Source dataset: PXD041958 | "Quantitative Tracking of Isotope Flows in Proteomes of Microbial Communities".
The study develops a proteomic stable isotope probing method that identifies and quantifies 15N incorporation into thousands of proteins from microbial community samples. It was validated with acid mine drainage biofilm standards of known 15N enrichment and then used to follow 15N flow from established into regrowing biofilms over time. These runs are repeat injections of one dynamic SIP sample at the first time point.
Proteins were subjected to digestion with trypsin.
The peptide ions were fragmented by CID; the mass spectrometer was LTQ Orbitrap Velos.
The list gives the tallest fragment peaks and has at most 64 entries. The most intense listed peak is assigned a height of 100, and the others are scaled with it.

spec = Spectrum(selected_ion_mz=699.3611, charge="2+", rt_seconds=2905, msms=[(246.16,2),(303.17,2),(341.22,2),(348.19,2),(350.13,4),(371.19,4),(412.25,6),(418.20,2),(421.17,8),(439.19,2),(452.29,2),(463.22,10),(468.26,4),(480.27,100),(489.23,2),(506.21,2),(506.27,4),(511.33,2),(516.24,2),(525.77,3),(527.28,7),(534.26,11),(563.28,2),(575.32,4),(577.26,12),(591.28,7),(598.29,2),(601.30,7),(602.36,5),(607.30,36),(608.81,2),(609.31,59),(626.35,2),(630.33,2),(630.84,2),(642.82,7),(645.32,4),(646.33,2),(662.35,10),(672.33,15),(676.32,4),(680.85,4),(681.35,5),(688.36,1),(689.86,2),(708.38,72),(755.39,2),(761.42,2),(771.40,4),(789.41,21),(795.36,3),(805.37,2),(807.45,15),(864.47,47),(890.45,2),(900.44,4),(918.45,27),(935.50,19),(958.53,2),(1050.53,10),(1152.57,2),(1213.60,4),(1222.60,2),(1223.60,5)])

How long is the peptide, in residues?
The peptide has 13 residues.

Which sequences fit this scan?
#1 IAYDAGVVEPHAR (99%)

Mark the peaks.
246.16	y2+
348.19	b3+
350.13	int(AYD)
421.17	int(AYDA)
463.22	b4+
468.26	y9++
480.27	y4+
516.24	b5-H2O+
525.77	y10++
534.26	b5+
563.28	a6+
591.28	b6+
598.29	y11-H2O++
607.30	y11++
609.31	y5+
642.82	y12++
672.33	b7-H2O+
708.38	y6+
761.42	a8+
771.40	b8-H2O+
789.41	b8+
807.45	y7+
864.47	y8+
890.45	a9+
900.44	b9-H2O+
918.45	b9+
935.50	y9+
1050.53	y10+
1152.57	b11+
1213.60	y11+
1223.60	b12+

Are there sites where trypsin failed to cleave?
Missed sites: 0.

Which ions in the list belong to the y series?
y2, y4, y5, y6, y7, y8, y9, y10, y11 and y12.

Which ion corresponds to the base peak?
m/z 480.27 is labelled y4+, which refers to the last 4 residues (PHAR), charge 1+.

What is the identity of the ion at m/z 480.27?
For m/z 480.27, the assignment is y4+: the last 4 residues (PHAR), charge 1+.